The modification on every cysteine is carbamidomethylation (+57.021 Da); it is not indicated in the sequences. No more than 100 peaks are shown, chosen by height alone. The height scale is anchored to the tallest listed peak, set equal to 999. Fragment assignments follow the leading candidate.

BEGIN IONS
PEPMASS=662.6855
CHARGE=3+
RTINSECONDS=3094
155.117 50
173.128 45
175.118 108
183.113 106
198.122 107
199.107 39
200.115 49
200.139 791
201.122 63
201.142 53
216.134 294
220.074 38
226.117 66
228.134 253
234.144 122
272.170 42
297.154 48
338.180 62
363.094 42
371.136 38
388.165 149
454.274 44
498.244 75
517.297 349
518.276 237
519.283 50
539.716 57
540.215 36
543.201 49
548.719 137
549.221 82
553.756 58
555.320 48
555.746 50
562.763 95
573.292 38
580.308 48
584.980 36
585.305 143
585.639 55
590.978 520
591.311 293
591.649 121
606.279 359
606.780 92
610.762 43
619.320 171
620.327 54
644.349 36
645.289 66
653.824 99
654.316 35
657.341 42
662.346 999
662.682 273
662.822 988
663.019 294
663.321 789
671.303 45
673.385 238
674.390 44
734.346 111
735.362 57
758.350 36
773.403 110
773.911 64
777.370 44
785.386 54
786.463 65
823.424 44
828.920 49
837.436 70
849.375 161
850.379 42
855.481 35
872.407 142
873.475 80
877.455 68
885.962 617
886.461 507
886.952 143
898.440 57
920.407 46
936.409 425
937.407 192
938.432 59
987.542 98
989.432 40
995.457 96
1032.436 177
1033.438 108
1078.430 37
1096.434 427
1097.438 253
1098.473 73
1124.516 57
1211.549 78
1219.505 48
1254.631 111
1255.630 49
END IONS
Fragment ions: {"234.144": "y2 +SK", "517.297": "y5 +PSV", "673.385": "y7 +GV", "786.463": "y8 +L", "987.542": "y10 +NS", "773.403": "y15++", "837.436": "y16++ +Q", "885.962": "y17++ +P", "590.978": "y17+++", "216.134": "b2 +SK", "657.341": "b12++", "855.481": "y9-H2O", "828.920": "y16-NH3++", "877.455": "y17-NH3++", "198.122": "b2-H2O", "199.107": "b2-NH3", "662.682": "parent+++", "543.201": "internal-PQDSD", "591.311": "y17+++ 13C", "591.649": "y17+++ 13C2", "663.019": "parent+++ 13C", "674.390": "y7 13C", "773.911": "y15++ 13C", "886.461": "y17++ 13C"}
Candidate: SKPQDSDKLNSLGVPSVSK (near certain, 99%)
Mods: none
Chemical formula: C84H144N24O31
Precursor mass error: -4.2 ppm
Matched intensity: 30%
Bond coverage: 8 of 18
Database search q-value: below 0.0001
Precursor neutral mass: 1985.035 Da
Order taken from the database: S1-K2, D5-L9, N10-S11, G13-V14, P15-V17, S18-K19
Looks chimeric with: NLCSDDTPM[Oxidation]VR [z=2] - y1 175.118, b2 228.134, b3 388.165, y4 518.276, y5 619.320, y6 734.346, y7 849.375, y8 936.409, y9 1096.434

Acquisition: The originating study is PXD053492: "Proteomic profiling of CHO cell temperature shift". The origin of the sample is Cricetulus griseus. Cells were lysed in RIPA buffer with sonication, then digested with trypsin by semi-automated SP3. Peptides were separated by nano C18 reversed-phase LC with a 150 min gradient and analysed by Orbitrap DDA (top 20 HCD) in positive mode. Experimental condition: strain: CHO-K1 (monoclonal antibody producing); material: cells; medium: SFM-II; treatment: temperature shift to 31 °C. Protease for the digest: trypsin. Tandem mass spectra were obtained on Orbitrap Eclipse by means of HCD fragmentation.